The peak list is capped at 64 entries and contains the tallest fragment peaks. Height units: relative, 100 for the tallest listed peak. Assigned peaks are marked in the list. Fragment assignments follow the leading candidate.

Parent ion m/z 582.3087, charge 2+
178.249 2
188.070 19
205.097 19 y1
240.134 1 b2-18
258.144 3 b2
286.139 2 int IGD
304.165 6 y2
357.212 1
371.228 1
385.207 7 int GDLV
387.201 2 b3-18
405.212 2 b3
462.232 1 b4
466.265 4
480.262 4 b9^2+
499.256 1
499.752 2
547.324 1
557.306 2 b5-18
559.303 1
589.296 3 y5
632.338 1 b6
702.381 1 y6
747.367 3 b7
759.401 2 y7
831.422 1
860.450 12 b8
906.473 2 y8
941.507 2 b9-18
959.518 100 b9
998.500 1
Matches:
1) KEFGIGDLVW: confident
Molecular formula: C56H82N12O15
Precursor mass error: +0.5 ppm
Intensity explained: 83%
Cleavages seen: 8 of 9
Protein match: DNA (cytosine-5)-methyltransferase 3B (DNMT3B, Q9UBC3)
Stretches of unproven order: K1-E2

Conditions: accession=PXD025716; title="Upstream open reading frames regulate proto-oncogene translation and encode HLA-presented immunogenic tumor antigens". The specimen is from Homo sapiens. The peptides under study were measured in the absence of a protease digestion step. Fragmentation type: CID.